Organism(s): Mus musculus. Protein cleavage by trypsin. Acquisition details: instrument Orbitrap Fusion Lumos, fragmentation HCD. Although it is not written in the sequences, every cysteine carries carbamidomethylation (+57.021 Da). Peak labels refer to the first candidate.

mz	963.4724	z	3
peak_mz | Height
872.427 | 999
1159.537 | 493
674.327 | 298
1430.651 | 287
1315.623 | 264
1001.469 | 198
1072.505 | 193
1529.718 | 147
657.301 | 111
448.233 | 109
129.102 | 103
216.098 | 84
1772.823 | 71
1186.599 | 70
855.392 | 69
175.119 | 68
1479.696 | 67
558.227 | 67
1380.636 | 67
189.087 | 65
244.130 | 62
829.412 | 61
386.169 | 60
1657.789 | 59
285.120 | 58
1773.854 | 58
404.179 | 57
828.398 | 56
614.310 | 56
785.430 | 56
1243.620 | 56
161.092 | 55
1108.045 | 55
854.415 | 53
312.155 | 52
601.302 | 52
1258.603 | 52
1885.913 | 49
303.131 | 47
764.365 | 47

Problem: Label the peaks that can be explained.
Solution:
161.092	a2
175.119	y1
189.087	b2
216.098	int. NT
244.130	int. DK
285.120	b3-H2O
303.131	b3
386.169	b4-H2O
404.179	b4
448.233	y3
657.301	y5-NH3
674.327	y5
829.412	y15^2
854.415	y7-H2O
855.392	y7-NH3
872.427	y7
1001.469	y8
1072.505	y9
1108.045	b22^2
1159.537	y10
1258.603	y11
1315.623	y12
1430.651	y13
1529.718	y14
1772.823	y16
1885.913	y17

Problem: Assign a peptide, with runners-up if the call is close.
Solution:
#1 TSNTNGVDTILDKVDGVSAEPTPESWR	0.99